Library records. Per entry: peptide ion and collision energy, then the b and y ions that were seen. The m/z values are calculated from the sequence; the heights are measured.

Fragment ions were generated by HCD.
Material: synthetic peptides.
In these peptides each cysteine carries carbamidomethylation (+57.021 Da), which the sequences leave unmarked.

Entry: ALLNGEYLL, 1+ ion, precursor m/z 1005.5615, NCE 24
<pre>
{185.128, 3} (b2)
{245.186, 2} (y2)
{298.213, 3} (b3)
{408.249, 3} (y3)
{412.255, 9} (b4)
{469.277, 6} (b5)
{537.292, 1} (y4)
{594.313, 5} (y5)
{598.320, 39} (b6)
{708.356, 17} (y6)
{761.383, 90} (b7)
{821.440, 21} (y7)
{874.467, 100} (b8)
</pre>

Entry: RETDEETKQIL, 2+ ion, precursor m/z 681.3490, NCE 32
<pre>
{132.102, 7} (y1)
{245.186, 8} (y2)
{373.245, 4} (y3)
{495.230, 4} (b8²⁺)
{501.340, 4} (y4)
{502.226, 23} (b4)
{559.260, 83} (b9²⁺)
{615.802, 44} (b10²⁺)
{631.268, 12} (b5)
{760.311, 34} (b6)
{861.358, 47} (b7)
{989.453, 100} (b8)
{1117.512, 12} (b9)
</pre>

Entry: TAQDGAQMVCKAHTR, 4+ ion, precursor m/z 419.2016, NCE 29
<pre>
{173.092, 37} (b2)
{175.119, 37} (y1)
{276.167, 14} (y2)
{386.698, 72} (y6²⁺)
{401.202, 21} (y10³⁺)
{413.226, 26} (y3)
{436.232, 94} (y7²⁺)
{473.199, 23} (b5)
{484.263, 36} (y4)
{501.752, 100} (y8²⁺)
{565.781, 20} (y9²⁺)
{612.358, 23} (y5)
{629.811, 16} (y11²⁺)
{687.324, 36} (y12²⁺)
{772.388, 33} (y6)
</pre>

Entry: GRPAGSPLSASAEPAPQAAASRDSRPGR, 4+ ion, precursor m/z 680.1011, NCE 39
<pre>
{175.119, 20} (y1)
{214.130, 6} (b2)
{263.640, 4} (b6²⁺)
{286.667, 46} (y5²⁺)
{311.183, 4} (b3)
{312.167, 63} (b7²⁺)
{329.193, 24} (y3)
{368.709, 17} (b8²⁺)
{412.225, 24} (b9²⁺)
{439.241, 11} (b5)
{447.743, 5} (b10²⁺)
{456.908, 20} (y13³⁺)
{491.259, 4} (b11²⁺)
{512.938, 10} (y15³⁺)
{526.273, 62} (b6)
{572.326, 27} (y5)
{632.321, 4} (y19³⁺)
{684.858, 32} (y13²⁺)
{687.353, 6} (y6)
{720.377, 11} (y14²⁺)
{736.410, 36} (b8)
{760.388, 67} (y23³⁺)
{768.903, 100} (y15²⁺)
{823.442, 18} (b9)
{833.424, 12} (y16²⁺)
{868.943, 12} (y17²⁺)
{894.455, 12} (b20²⁺)
{894.479, 12} (b10)
{912.459, 15} (y18²⁺)
{947.978, 4} (y19²⁺)
{981.511, 7} (b11)
{991.494, 7} (y20²⁺)
{1052.548, 9} (b12)
{1073.535, 4} (b23²⁺)
{1181.591, 14} (b13)
</pre>

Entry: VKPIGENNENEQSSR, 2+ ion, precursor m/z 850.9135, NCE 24
<pre>
{228.171, 4} (b2)
{349.183, 2} (y3)
{438.307, 1} (b4)
{477.242, 1} (y4)
{688.805, 2} (y12²⁺)
{720.327, 2} (y6)
{720.342, 2} (b13²⁺)
{737.332, 100} (y13²⁺)
{801.379, 5} (y14²⁺)
{963.413, 2} (y8)
{1077.456, 3} (y9)
{1206.498, 2} (y10)
{1263.520, 9} (y11)
{1376.604, 1} (y12)
{1473.656, 12} (y13)
</pre>

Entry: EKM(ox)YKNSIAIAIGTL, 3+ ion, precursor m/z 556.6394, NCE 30
<pre>
{132.102, 100} (y1)
{258.145, 5} (b2)
{290.171, 12} (y3)
{403.255, 5} (y4)
{405.180, 4} (b3)
{474.292, 21} (y5)
{541.271, 27} (b9²⁺)
{597.813, 28} (b10²⁺)
{633.332, 60} (b11²⁺)
{689.874, 10} (b12²⁺)
{696.339, 3} (b5)
{718.384, 6} (b13²⁺)
{768.908, 6} (b14²⁺)
{1010.498, 3} (b8)
{1081.535, 8} (b9)
{1194.619, 3} (b10)
{1265.656, 8} (b11)
</pre>

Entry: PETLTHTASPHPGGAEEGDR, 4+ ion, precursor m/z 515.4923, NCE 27
<pre>
{175.119, 7} (y1)
{227.103, 10} (b2)
{328.150, 3} (b3)
{340.174, 11} (b6²⁺)
{347.167, 4} (y3)
{390.698, 6} (b7²⁺)
{391.528, 6} (b11³⁺)
{442.886, 2} (b13³⁺)
{444.196, 100} (y9²⁺)
{461.893, 2} (b14³⁺)
{469.733, 3} (b9²⁺)
{476.210, 5} (y4)
{506.562, 3} (y15³⁺)
{512.726, 2} (y10²⁺)
{518.259, 3} (b10²⁺)
{528.586, 3} (b16³⁺)
{540.245, 2} (y16³⁺)
{542.282, 2} (b5)
{561.252, 3} (y11²⁺)
{577.940, 2} (y17³⁺)
{586.788, 25} (b11²⁺)
{604.768, 5} (y12²⁺)
{605.253, 5} (y5)
{611.622, 19} (y18³⁺)
{628.950, 2} (b19³⁺)
{640.287, 13} (y13²⁺)
{654.636, 21} (y19³⁺)
{676.290, 2} (y6)
{679.341, 2} (b6)
{690.811, 19} (y14²⁺)
{692.336, 2} (b14²⁺)
{733.311, 7} (y7)
{790.333, 10} (y8)
{809.864, 2} (y16²⁺)
{887.385, 9} (y9)
{938.458, 2} (b9)
{1035.510, 2} (b10)
</pre>

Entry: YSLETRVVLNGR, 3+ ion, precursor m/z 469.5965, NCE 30
<pre>
{175.119, 4} (y1)
{232.140, 1} (y2)
{251.103, 6} (b2)
{346.183, 2} (y3)
{425.227, 1} (b7²⁺)
{457.780, 22} (y8²⁺)
{459.267, 5} (y4)
{522.301, 20} (y9²⁺)
{558.336, 3} (y5)
{578.844, 59} (y10²⁺)
{622.359, 100} (y11²⁺)
{657.404, 2} (y6)
{750.378, 1} (b6)
</pre>

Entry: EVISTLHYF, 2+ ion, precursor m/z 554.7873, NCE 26
<pre>
{166.086, 15} (y1)
{229.118, 44} (b2)
{329.150, 5} (y2)
{340.674, 1} (y5²⁺)
{342.202, 5} (b3)
{384.190, 4} (y6²⁺)
{429.234, 1} (b4)
{440.732, 20} (y7²⁺)
{466.208, 20} (y3)
{472.248, 1} (b8²⁺)
{490.266, 1} (y8²⁺)
{530.282, 1} (b5)
{579.293, 15} (y4)
{643.366, 1} (b6)
{680.340, 30} (y5)
{767.372, 100} (y6)
{780.425, 2} (b7)
{880.456, 57} (y7)
{979.525, 1} (y8)
</pre>

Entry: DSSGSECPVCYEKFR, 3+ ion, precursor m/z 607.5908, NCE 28
<pre>
{175.119, 5} (y1)
{203.066, 33} (b2)
{322.187, 6} (y2)
{347.120, 2} (b4)
{371.698, 3} (y5²⁺)
{434.152, 5} (b5)
{450.282, 7} (y3)
{451.713, 9} (y6²⁺)
{501.247, 3} (y7²⁺)
{549.774, 64} (y8²⁺)
{579.325, 9} (y4)
{629.789, 77} (y9²⁺)
{694.310, 29} (y10²⁺)
{723.225, 2} (b7)
{737.826, 40} (y11²⁺)
{742.388, 13} (y5)
{766.337, 84} (y12²⁺)
{809.853, 100} (y13²⁺)
{902.419, 26} (y6)
{1001.487, 10} (y7)
{1098.540, 48} (y8)
{1258.571, 8} (y9)
</pre>

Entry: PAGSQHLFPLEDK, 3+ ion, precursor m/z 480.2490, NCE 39
<pre>
{147.113, 66} (y1)
{169.097, 38} (b2)
{226.119, 41} (b3)
{262.140, 93} (y2)
{289.638, 87} (b6²⁺)
{301.163, 6} (y5²⁺)
{313.151, 10} (b4)
{346.180, 28} (b7²⁺)
{391.182, 29} (y3)
{419.714, 21} (b8²⁺)
{441.209, 39} (b5)
{499.769, 5} (y8²⁺)
{504.266, 22} (y4)
{578.268, 62} (b6)
{601.319, 100} (y5)
{671.344, 13} (y12²⁺)
{691.352, 15} (b7)
{748.388, 40} (y6)
{838.421, 12} (b8)
{861.472, 13} (y7)
{998.531, 7} (y8)
</pre>